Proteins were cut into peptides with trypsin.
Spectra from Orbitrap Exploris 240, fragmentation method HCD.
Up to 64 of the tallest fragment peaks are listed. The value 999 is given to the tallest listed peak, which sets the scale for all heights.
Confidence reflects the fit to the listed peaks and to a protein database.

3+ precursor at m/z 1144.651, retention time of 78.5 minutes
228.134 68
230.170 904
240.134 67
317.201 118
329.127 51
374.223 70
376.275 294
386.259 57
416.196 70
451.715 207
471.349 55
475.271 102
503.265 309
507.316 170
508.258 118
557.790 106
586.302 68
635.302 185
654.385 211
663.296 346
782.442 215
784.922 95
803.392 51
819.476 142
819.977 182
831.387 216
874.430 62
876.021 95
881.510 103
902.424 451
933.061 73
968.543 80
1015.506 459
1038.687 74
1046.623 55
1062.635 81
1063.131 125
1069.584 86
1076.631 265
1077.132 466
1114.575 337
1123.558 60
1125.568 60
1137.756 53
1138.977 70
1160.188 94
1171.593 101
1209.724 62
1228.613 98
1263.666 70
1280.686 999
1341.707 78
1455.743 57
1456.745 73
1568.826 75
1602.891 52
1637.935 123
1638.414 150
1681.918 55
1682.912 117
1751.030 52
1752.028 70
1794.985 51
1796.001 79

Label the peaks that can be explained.
376.275 y1 +K[+229.1629]; 507.316 y2 +M; 654.385 y3 +F; 782.442 y4 +Q; 881.510 y5 +V; 968.543 y6 +S; 1069.584 y7 +T; 1280.686 y9 +PN; 1637.935 y10 +K[+229.1629]; 819.476 y10++; 1751.030 y11 +L; 876.021 y11++; 317.201 b1 +[+229.1629]-S; 374.223 b2 +G; 503.265 b3 +E; 663.296 b4 +C[+57.0215]; 831.387 b6 +PA; 902.424 b7 +A; 1015.506 b8 +L; 1114.575 b9 +V; 1171.593 b10 +G; 1228.613 b11 +G; 1341.707 b12 +I; 1455.743 b13 +N; 1568.826 b14 +L; 1681.918 b15 +L; 1794.985 b16 +L; 1076.631 b17++ +K[+229.1629]; 1263.666 y9-NH3; 475.271 a3; 635.302 a4; 803.392 a6; 874.430 a7; 1138.977 precursor-NH3+++; 228.134 int(IN); 240.134 int(PAA); 329.127 int(C[+57.0215]PA); 471.349 int(LK[+229.1629]); 230.170 whole tag; 819.977 y10++ M+1; 1077.132 b17++ M+1; 1456.745 b13 M+1; 1752.028 y11 M+1; 1796.001 b16 M+1

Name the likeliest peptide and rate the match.
[+229.1629]-SGEC[+57.0215]PAALVGGINLLLK[+229.1629]PNTSVQFMK[+229.1629]
Confidence: 99%

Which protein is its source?
Fatty acid synthase (Fasn, P19096), residues 177 to 202.